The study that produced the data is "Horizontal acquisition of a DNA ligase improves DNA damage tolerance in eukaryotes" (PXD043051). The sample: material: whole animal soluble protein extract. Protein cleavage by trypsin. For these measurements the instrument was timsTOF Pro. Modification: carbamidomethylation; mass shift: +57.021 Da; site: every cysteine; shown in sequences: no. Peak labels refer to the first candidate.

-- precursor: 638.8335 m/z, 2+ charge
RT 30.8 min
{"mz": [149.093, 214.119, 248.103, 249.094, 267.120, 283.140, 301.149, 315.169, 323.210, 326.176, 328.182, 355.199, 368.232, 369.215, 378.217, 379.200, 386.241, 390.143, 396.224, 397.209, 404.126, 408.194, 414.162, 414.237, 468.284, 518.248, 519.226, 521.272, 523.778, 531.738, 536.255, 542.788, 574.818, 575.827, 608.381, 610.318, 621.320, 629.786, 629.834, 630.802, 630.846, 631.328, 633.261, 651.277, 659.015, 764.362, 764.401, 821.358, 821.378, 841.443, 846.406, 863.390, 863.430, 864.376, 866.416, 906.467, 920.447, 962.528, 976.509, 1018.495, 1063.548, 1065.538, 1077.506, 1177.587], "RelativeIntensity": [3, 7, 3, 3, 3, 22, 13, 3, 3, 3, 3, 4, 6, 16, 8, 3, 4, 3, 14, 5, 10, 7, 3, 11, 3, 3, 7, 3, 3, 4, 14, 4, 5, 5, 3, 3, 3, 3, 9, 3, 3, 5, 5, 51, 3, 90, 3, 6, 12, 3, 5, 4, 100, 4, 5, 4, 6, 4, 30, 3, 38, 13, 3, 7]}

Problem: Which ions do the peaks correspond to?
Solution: 863.43 -> y7 | 764.36 -> y6 | 651.28 -> y5 | 1063.55 -> y9 | 976.51 -> y8 | 283.14 -> b3-H2O | 536.26 -> y4 | 396.22 -> b4-H2O | 301.15 -> b3 | 414.24 -> b4 | 404.13 -> int(DQC) | 629.83 -> parent-H2O²⁺ | 519.23 -> y4-NH3 | 1177.59 -> y10 | 408.19 -> y3 | 214.12 -> b2 | 397.21 -> b4-NH3 | 633.26 -> y5-H2O | 846.41 -> y7-NH3 | 386.24 -> a4 | 518.25 -> y4-H2O | 315.17 -> int(NSI) | 390.14 -> int(QCT) | 608.38 -> b6-H2O

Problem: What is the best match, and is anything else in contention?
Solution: VNSIVLDQCTK (confidence 99%)